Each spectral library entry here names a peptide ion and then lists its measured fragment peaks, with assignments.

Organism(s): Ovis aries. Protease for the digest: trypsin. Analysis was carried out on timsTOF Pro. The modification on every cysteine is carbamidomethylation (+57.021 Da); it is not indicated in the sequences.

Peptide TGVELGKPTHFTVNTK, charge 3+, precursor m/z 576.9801
```
[231.14, 0.05] <y4 2+>
[248.16, 0.21] <y2>
[258.15, 0.16] <b3>
[286.14, 0.07]
[300.21, 0.05]
[341.18, 0.06]
[343.21, 0.06]
[345.18, 0.16] <y3-NH3>
[359.21, 0.09]
[362.21, 0.12] <y3>
[369.18, 0.05] <b4-H2O>
[387.19, 0.30] <b4>
[413.23, 0.05]
[414.77, 0.05]
[415.21, 0.07] <y7-NH3 2+>
[418.26, 0.07]
[423.73, 0.07] <y7 2+>
[424.23, 0.07] <y7 2+ M+1>
[446.97, 0.08]
[455.25, 0.12]
[457.23, 0.18]
[461.27, 0.09] <y4>
[465.23, 0.12]
[469.25, 0.06]
[470.24, 0.06]
[473.75, 0.11]
[474.26, 0.12] <y8 2+>
[475.28, 0.06]
[476.28, 0.07]
[479.25, 0.09]
[485.26, 0.10]
[491.27, 0.12] <y13 3+>
[495.31, 0.07]
[496.76, 0.07]
[499.31, 0.05]
[507.60, 0.06]
[511.29, 0.11]
[511.71, 0.05]
[515.28, 0.06]
[517.28, 0.06]
[522.78, 0.56] <y9 2+>
[523.28, 0.58] <y9 2+ M+1>
[531.95, 0.05]
[533.29, 0.09]
[537.63, 0.06]
[537.79, 0.05]
[540.26, 0.06]
[543.63, 0.08]
[544.30, 0.06] <y5-H2O>
[545.28, 0.08] <y5-NH3>
[548.30, 0.06]
[562.32, 0.61] <y5>
[566.30, 0.09]
[567.31, 0.05]
[570.31, 0.05]
[570.98, 0.15] <p-H2O 3+>
[581.81, 0.05]
[586.82, 0.26] <y10 2+>
[590.80, 0.05]
[606.38, 0.16]
[612.81, 0.05]
[615.33, 0.48] <y11 2+>
[615.78, 0.05]
[615.84, 0.61]
[625.84, 0.06] <b12-H2O 2+>
[626.83, 0.05]
[634.37, 0.07]
[646.83, 0.05]
[649.86, 0.06]
[656.36, 0.06]
[662.87, 0.12] <y12-H2O 2+>
[665.34, 0.06]
[671.88, 0.51] <y12 2+>
[677.37, 0.06]
[683.35, 0.09] <internal PTHFTV>
[696.88, 0.06]
[709.39, 0.41] <y6>
[718.89, 0.09]
[719.86, 0.07]
[727.40, 0.27] <y13-H2O 2+>
[729.05, 0.05]
[736.40, 0.51] <y13 2+>
[745.39, 0.06]
[755.91, 0.09]
[768.93, 0.10]
[776.34, 0.05]
[786.43, 0.16]
[814.94, 0.10]
[846.45, 0.17] <y7>
[847.03, 0.07]
[863.47, 0.05]
[883.48, 0.05] <b9>
[885.49, 0.07]
[892.45, 0.06]
[898.44, 0.10]
[910.47, 0.17]
[1027.53, 0.10] <y9-NH3>
[1044.55, 1.00] <y9>
[1092.58, 0.06]
[1172.63, 0.05] <y10>
```
Posterior probability: 99%

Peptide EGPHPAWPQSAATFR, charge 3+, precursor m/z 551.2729
```
[224.12, 0.09]
[228.12, 0.04]
[286.63, 0.08]
[362.41, 0.02]
[372.18, 0.05]
[372.69, 0.08]
[374.18, 0.03]
[377.82, 0.08]
[378.88, 0.08]
[380.18, 0.05]
[388.68, 0.04]
[390.51, 0.09]
[393.19, 0.09] <a4>
[394.19, 0.09]
[403.17, 0.08] <b4-H2O>
[414.24, 0.13]
[414.31, 0.04]
[421.18, 0.02] <b4>
[421.41, 0.07]
[422.72, 0.09]
[427.70, 0.07] <b8-H2O 2+>
[429.20, 0.08]
[430.21, 0.08]
[430.72, 0.19] <y8-NH3 2+>
[431.23, 0.04]
[436.71, 0.04] <b8 2+>
[439.24, 0.05]
[440.23, 0.07]
[451.64, 0.09]
[464.95, 0.08]
[477.88, 0.08]
[478.23, 0.10]
[478.27, 0.14]
[487.16, 0.04]
[487.24, 0.02]
[487.74, 0.04]
[494.27, 0.13] <y4>
[495.28, 0.17]
[499.22, 0.03]
[513.51, 0.05]
[524.76, 0.08]
[533.59, 0.10]
[534.25, 0.04]
[543.27, 0.11]
[546.89, 0.02]
[547.30, 0.06] <y5-H2O>
[562.25, 0.13]
[565.30, 0.30] <y5>
[567.31, 0.02]
[571.26, 0.22] <b6-H2O>
[576.26, 0.04]
[589.27, 0.10] <b6>
[611.80, 0.04]
[620.31, 0.08]
[630.30, 0.02]
[634.34, 0.12] <y6-H2O>
[636.82, 0.03]
[652.34, 1.00] <y6>
[653.35, 0.33]
[656.85, 0.04]
[693.86, 0.06]
[695.25, 0.05]
[699.32, 0.05]
[717.32, 0.02]
[718.33, 0.06]
[729.34, 0.07]
[731.37, 0.06]
[744.27, 0.04]
[744.37, 0.04]
[747.36, 0.17] <a7>
[757.34, 0.13] <b7-H2O>
[762.39, 0.19] <y7-H2O>
[763.37, 0.06] <y7-NH3>
[764.38, 0.05]
[775.35, 0.26] <b7>
[777.35, 0.03]
[780.41, 0.09] <y7>
[784.37, 0.02]
[805.76, 0.02]
[839.36, 0.04]
[842.42, 0.02]
[861.44, 0.02]
[877.45, 0.09] <y8>
```
Posterior probability: 99%

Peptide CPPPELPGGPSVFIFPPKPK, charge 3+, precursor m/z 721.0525
```
[233.16, 0.02]
[261.16, 0.05] <internal FI>
[283.69, 0.12] <y5 2+>
[296.93, 0.04]
[323.21, 0.17] <internal PPK>
[324.15, 0.05] <internal PPE>
[343.19, 0.02]
[355.15, 0.05] <b3>
[357.22, 0.07] <y6 2+>
[363.16, 0.02]
[371.21, 0.03]
[372.26, 0.05] <y3>
[378.18, 0.14]
[380.19, 0.04]
[396.19, 0.11] <internal PGGPS>
[403.22, 0.02]
[407.71, 0.03]
[408.23, 0.05]
[409.22, 0.03]
[437.24, 0.10] <internal PPEL>
[439.28, 0.03]
[451.26, 0.03]
[452.23, 0.05]
[453.72, 0.03]
[456.98, 0.04]
[457.25, 0.04]
[466.75, 0.04]
[469.31, 0.04] <y4>
[470.27, 0.02]
[471.28, 0.04]
[478.08, 0.02]
[487.81, 0.07]
[488.30, 0.04]
[494.26, 0.04] <internal PELPG>
[494.80, 0.03]
[501.74, 0.08]
[508.16, 0.02]
[513.20, 0.04]
[516.28, 0.02]
[517.32, 0.03]
[522.74, 0.02]
[524.67, 0.05]
[528.74, 0.02]
[531.26, 0.09]
[532.25, 0.02]
[534.29, 0.03] <internal PPPEL>
[536.25, 0.18]
[537.34, 0.03]
[545.26, 0.04]
[545.76, 0.04]
[547.92, 0.03]
[552.68, 0.02]
[554.24, 0.03]
[563.23, 0.08] <b5-H2O>
[563.34, 0.02]
[564.98, 0.03]
[566.36, 1.00] <y5>
[572.79, 0.02]
[577.28, 0.04]
[581.24, 0.05] <b5>
[585.37, 0.05]
[585.78, 0.21]
[591.32, 0.03]
[598.27, 0.03]
[600.18, 0.03]
[605.30, 0.03]
[630.68, 0.03]
[635.37, 0.09]
[649.32, 0.02]
[666.33, 0.03] <a6>
[667.32, 0.04]
[677.31, 0.02]
[694.32, 0.30] <b6>
[708.14, 0.03]
[712.37, 0.03]
[713.43, 0.30] <y6>
[722.89, 0.02]
[729.48, 0.02]
[734.43, 0.05] <y14 2+>
[772.69, 0.02]
[826.52, 0.09] <y7>
[832.44, 0.03]
[834.37, 0.03]
[839.72, 0.05]
[859.97, 0.04]
[904.01, 0.04] <y17 2+>
[905.42, 0.10] <b9>
[930.47, 0.02]
[952.53, 0.14] <y18 2+>
[953.49, 0.04]
[973.59, 0.14] <y8>
[976.60, 0.05]
[1071.48, 0.16] <b11-H2O>
[1089.50, 0.06] <b11>
[1124.66, 0.03]
[1161.67, 0.03]
[1188.57, 0.03] <b12>
[1189.57, 0.04]
[1191.70, 0.03]
[1469.88, 0.03]
```
Posterior probability: 99%

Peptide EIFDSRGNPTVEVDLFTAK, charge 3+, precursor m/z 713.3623
```
[215.14, 0.16] <a2>
[319.20, 0.11] <y3>
[339.16, 0.10]
[367.20, 0.13]
[395.69, 0.07]
[402.25, 0.16]
[408.18, 0.09]
[420.69, 0.11]
[425.21, 0.12]
[427.22, 0.13] <internal PTVE>
[429.20, 0.11]
[429.24, 0.08] <internal TVEV>
[438.20, 0.14]
[441.21, 0.08]
[466.26, 0.43] <y4>
[478.73, 0.07]
[484.21, 0.08]
[491.73, 0.08]
[508.74, 0.08] <b9 2+>
[511.79, 0.13]
[515.33, 0.10]
[516.33, 0.26]
[518.75, 0.16]
[527.26, 0.24]
[527.74, 0.12]
[532.74, 0.22]
[533.24, 0.23]
[534.24, 0.29]
[535.88, 0.10]
[539.26, 0.09]
[541.26, 0.30]
[542.27, 0.13]
[544.75, 0.08]
[550.26, 0.41] <b10-H2O 2+>
[572.79, 0.09]
[572.91, 0.08]
[577.29, 0.14]
[579.36, 0.12] <y5>
[580.36, 0.14]
[581.23, 0.08]
[587.58, 0.16]
[591.30, 0.15]
[610.34, 0.17] <y11 2+>
[628.41, 0.29]
[629.43, 0.07]
[656.85, 0.13]
[664.35, 0.08]
[667.27, 0.08]
[677.30, 0.11]
[678.31, 0.11]
[678.60, 0.12]
[682.36, 0.07]
[685.37, 0.09]
[694.38, 0.46] <y6>
[695.70, 0.10]
[699.85, 0.09]
[700.34, 0.10]
[701.35, 0.16]
[701.69, 0.60]
[707.70, 0.09] <p-NH3 3+>
[711.31, 0.08]
[715.44, 0.53]
[717.46, 0.09]
[725.85, 0.08]
[730.35, 0.12] <b6-H2O>
[762.85, 0.13]
[764.28, 0.09]
[771.89, 0.12]
[789.83, 0.10]
[793.45, 0.53] <y7>
[793.45, 0.62]
[815.50, 0.08]
[817.44, 0.11] <y15 2+>
[817.93, 0.12]
[826.67, 0.13]
[835.92, 0.10]
[866.68, 0.08]
[871.84, 0.12]
[875.44, 0.13]
[880.85, 0.15]
[901.41, 0.70] <b8-H2O>
[902.05, 0.09]
[903.43, 0.15]
[919.43, 0.11] <b8>
[919.45, 0.16]
[919.48, 0.08]
[922.49, 0.80] <y8>
[934.36, 0.19]
[948.48, 1.00] <y17 2+>
[962.41, 0.14]
[1004.00, 0.10]
[1016.88, 0.08]
[1018.92, 0.11]
[1021.56, 0.48] <y9>
[1045.44, 0.10]
[1072.93, 0.09]
[1099.93, 0.07]
[1122.59, 0.14] <y10>
[1208.56, 0.07]
[1224.52, 0.10]
```
Posterior probability: 99%